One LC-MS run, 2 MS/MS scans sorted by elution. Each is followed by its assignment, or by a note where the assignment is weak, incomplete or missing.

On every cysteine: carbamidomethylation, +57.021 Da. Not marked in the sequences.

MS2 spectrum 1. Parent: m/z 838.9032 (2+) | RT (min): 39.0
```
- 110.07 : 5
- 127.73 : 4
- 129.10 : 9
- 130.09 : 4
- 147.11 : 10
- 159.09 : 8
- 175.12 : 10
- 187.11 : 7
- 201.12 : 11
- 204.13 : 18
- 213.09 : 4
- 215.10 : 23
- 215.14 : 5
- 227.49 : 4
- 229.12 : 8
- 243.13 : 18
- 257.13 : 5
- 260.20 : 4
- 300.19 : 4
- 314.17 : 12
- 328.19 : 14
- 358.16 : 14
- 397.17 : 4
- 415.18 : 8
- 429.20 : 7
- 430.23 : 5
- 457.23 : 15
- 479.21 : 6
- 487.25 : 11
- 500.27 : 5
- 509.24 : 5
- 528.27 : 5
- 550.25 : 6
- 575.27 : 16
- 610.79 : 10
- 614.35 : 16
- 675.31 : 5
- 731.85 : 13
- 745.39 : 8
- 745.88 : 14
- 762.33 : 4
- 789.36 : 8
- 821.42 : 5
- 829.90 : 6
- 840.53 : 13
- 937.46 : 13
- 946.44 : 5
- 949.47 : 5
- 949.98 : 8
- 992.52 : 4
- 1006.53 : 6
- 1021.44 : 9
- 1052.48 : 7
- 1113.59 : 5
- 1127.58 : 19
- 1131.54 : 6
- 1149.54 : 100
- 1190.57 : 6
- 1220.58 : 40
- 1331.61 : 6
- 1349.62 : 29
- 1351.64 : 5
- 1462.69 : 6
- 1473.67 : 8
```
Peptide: VDIEAPDVSLEGPEGK, carrying a sodium ion in place of a proton (+21.982 Da) at an undetermined site, probable, 90%
From protein: AHNAK nucleoprotein (AHNAK, A0A3Q1NE82) | Protein's organism: Bos taurus | Precursor neutral mass: 1675.792 Da
Annotation:
mz,ion
147.11,y1+
204.13,y2+
430.23,y4+
487.25,y5+
1052.48,y10+
1149.54,y11+
575.27,y11++
1220.58,y12+
610.79,y12++
1349.62,y13+
675.31,y13++
1462.69,y14+
731.85,y14++
789.36,y15++
215.10,b2+
328.19,b3+
457.23,b4+
528.27,b5+
762.33,b7+
1473.67,b14+
129.10,y1-H2O+
130.09,y1-NH3+
1131.54,y11-H2O+
1331.61,y13-H2O+
187.11,a2+
300.19,a3+
500.27,a5+
829.90,p-H2O++
201.12,int SL
215.14,int IE-CO
229.12,int DI
243.13,int IE
314.17,int IEA
358.16,int DIE
429.20,int DIEA

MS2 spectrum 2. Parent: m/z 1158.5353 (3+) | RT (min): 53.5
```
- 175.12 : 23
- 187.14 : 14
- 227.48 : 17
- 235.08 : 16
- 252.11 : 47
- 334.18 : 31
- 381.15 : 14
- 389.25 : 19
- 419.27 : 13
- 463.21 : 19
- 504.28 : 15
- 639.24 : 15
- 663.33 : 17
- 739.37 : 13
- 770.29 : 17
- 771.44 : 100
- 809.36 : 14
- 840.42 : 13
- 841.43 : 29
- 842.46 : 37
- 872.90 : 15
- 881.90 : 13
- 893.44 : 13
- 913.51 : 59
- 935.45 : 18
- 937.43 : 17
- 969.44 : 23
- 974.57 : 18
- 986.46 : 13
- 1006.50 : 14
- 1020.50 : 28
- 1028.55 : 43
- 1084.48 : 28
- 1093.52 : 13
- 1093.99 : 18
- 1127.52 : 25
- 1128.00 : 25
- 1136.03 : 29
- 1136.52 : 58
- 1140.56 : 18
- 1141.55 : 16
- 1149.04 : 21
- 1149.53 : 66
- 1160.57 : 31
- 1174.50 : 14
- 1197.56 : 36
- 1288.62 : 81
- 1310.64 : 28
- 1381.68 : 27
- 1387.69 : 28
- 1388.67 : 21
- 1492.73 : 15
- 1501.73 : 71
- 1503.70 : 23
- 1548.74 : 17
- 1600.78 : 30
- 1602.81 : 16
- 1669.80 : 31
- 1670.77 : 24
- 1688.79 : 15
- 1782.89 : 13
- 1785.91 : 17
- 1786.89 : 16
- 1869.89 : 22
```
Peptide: NHEEEMKEFSN[+0.9840]QLAGQVNVEMDAAPAVDLTR, possible, 45%; else NHEEEMKEFSNQLAGQVNVEMDAAPAVDLTR picked at isotope +1, possible, 40%; else NHEEEMKEFSNQ[+0.9840]LAGQVNVEMDAAPAVDLTR, unlikely, 5%
From protein: KRT15 protein (KRT15, Q17QL7) | Protein's organism: Bos taurus | Precursor neutral mass: 3472.584 Da
Annotation, assuming the first:
mz,ion
175.12,y1+
389.25,y3+
504.28,y4+
771.44,y7+
842.46,y8+
913.51,y9+
1028.55,y10+
1288.62,y12+
1387.69,y13+
1501.73,y14+
1600.78,y15+
1785.91,y17+
893.44,y17++
252.11,b2+
381.15,b3+
639.24,b5+
770.29,b6+
1174.50,b9+
809.36,b13++
1141.55,y11-H2O+
235.08,b2-NH3+
1084.48,b19-H2O++

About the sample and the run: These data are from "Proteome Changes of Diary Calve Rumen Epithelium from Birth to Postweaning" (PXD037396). Species sampled: Bos taurus. Proteins were subjected to digestion with trypsin. Spectra were acquired by HCD fragmentation; the instrument was Q Exactive HF.